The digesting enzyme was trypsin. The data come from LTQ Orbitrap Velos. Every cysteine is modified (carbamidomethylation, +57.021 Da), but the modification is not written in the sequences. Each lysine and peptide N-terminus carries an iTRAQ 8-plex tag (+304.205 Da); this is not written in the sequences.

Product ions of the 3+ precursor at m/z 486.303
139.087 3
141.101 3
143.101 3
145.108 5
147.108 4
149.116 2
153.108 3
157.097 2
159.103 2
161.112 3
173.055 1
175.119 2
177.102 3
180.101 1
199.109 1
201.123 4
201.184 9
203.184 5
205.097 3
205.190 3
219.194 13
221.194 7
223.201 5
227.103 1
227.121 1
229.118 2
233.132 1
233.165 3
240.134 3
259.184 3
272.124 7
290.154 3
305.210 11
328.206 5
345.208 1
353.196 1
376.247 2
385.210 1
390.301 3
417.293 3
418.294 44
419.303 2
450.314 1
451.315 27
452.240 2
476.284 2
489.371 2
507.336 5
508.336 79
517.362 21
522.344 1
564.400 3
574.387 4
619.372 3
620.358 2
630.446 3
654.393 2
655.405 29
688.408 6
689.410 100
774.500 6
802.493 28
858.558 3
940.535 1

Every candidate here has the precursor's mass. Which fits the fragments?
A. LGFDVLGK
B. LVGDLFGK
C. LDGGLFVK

Choice B (LVGDLFGK). Series b and y, matched ions: 3 for A, 10 for B and 2 for C.

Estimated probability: 0.99
Identified fragments:
  451.32 y1+
  508.34 y2+
  655.41 y3+
  328.21 y3++
  940.54 y6+
  418.29 b1+
  517.36 b2+
  574.39 b3+
  689.41 b4+
  802.49 b5+
  390.30 a1+
  489.37 a2+
  774.50 a5+
  157.10 int. VG
  173.06 int. GD
  177.10 int. FG-CO
  201.12 int. DL-CO
  205.10 int. FG
  229.12 int. DL
  272.12 int. VGD
  305.21 intact tag